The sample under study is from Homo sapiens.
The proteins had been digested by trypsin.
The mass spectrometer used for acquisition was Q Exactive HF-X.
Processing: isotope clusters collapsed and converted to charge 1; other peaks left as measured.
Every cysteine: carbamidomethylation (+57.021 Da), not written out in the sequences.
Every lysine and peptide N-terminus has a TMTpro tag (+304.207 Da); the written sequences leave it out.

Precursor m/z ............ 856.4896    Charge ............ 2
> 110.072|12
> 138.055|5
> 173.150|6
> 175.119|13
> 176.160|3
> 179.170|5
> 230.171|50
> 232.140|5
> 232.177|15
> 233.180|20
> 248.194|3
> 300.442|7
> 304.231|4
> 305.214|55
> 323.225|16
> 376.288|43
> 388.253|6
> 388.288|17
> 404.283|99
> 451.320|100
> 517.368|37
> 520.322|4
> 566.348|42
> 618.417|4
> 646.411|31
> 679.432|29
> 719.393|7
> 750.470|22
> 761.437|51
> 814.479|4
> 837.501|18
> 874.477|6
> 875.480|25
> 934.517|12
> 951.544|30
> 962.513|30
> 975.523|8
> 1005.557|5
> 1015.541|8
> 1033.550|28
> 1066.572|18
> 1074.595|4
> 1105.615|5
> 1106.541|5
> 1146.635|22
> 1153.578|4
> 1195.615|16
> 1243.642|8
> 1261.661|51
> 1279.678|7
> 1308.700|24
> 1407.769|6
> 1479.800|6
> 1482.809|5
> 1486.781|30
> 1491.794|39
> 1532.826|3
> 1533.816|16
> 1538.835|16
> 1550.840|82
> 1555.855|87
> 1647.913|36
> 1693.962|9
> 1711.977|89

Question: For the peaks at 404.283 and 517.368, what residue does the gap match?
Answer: A residue mass of 113.084, that of leucine or isoleucine (L/I), matches the observed gap of 113.085.

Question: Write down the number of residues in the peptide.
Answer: The peptide is 10 residues long.

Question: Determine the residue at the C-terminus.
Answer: Lysine (K).

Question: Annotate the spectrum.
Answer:
tag ion	305.214
a1+	376.288
b1+	404.283
y1+	451.320
b2+	517.368
y2+	566.348
a3+	618.417
b3+	646.411
y3+	679.432
y4+	750.470
b4+	761.437
y5+	837.501
b5+	875.480
y6-NH3+	934.517
y6+	951.544
b6+	962.513
a7+	1005.557
b7-H2O+	1015.541
b7+	1033.550
y7+	1066.572
b8+	1146.635
y8+	1195.615
b9-H2O+	1243.642
b9+	1261.661
y9+	1308.700
prec+	1711.977

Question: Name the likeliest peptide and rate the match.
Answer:
  VLEDNSALDK	firm, 99%

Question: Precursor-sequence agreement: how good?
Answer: Taking 856.4897 as the calculated m/z, the error equals -0.2 ppm.

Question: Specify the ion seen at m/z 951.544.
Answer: The identity of the m/z 951.544 peak is y6+: the last 6 residues (NSALDK), charge 1+.

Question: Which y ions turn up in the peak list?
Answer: y1, y2, y3, y4, y5, y6, y7, y8 and y9.